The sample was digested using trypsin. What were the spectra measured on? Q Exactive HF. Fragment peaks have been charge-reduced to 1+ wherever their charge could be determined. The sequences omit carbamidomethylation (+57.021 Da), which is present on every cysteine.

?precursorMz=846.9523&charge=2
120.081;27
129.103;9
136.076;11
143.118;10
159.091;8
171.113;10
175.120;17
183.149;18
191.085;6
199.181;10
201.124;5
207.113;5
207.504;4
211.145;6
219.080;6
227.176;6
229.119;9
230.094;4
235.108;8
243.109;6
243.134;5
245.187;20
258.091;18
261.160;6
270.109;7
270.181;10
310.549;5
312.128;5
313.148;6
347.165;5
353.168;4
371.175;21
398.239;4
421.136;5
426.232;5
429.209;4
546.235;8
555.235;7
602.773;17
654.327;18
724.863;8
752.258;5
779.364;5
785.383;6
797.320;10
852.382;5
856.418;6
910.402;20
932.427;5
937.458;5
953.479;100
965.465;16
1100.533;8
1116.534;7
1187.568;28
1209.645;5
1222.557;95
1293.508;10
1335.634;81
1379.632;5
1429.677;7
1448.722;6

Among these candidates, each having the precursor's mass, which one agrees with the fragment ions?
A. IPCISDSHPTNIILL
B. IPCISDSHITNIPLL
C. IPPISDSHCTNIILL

Choice A, IPCISDSHPTNIILL. Matched b and y ion counts: 9 for A, 7 for B and 6 for C.

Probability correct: 99%
Assignments: b11 at 1222.557, b12 at 1335.634, b3 at 371.175, y2 at 245.187, b8 at 910.402, a2 at 183.149, b11-18^2 at 602.773, b13^2 at 724.863, y2-18 at 227.176, b2 at 211.145, b13 at 1448.722, internal-PTN at 313.148, internal-PTNI at 426.232, y11 at 1209.645, b3-18 at 353.168